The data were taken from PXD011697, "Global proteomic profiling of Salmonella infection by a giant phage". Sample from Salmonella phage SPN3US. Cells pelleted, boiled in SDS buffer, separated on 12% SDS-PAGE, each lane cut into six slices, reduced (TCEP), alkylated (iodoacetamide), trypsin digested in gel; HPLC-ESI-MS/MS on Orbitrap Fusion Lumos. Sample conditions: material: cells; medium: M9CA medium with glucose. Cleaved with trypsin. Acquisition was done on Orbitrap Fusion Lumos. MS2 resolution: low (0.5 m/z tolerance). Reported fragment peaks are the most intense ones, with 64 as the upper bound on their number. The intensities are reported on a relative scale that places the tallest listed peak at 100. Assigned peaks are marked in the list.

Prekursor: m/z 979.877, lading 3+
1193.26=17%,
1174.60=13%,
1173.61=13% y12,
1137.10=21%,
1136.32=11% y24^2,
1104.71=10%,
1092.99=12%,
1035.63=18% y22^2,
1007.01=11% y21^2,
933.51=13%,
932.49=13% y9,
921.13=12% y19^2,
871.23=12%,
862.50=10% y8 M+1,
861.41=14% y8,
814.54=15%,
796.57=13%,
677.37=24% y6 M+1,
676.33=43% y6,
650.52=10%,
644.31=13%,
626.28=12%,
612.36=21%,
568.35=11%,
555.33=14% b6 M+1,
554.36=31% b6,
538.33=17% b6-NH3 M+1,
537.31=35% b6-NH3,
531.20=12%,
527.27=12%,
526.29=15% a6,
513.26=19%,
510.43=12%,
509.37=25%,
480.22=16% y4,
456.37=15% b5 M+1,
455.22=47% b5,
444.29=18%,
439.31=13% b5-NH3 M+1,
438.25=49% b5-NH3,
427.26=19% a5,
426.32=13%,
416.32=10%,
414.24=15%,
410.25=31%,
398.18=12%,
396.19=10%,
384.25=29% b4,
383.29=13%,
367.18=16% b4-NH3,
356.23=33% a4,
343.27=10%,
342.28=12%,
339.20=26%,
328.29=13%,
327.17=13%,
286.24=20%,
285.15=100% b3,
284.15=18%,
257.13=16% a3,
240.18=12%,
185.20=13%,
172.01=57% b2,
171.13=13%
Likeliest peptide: GNLVAVISNGTAVLGLGN[Deamidated]IGALAGKPVM[Oxidation]EGK, low; alternatively GNLVAVISN[Deamidated]GTAVLGLGNIGALAGKPVM[Oxidation]EGK, very low
The site of the modification is ambiguous.
Observed mass: 2936.609 Da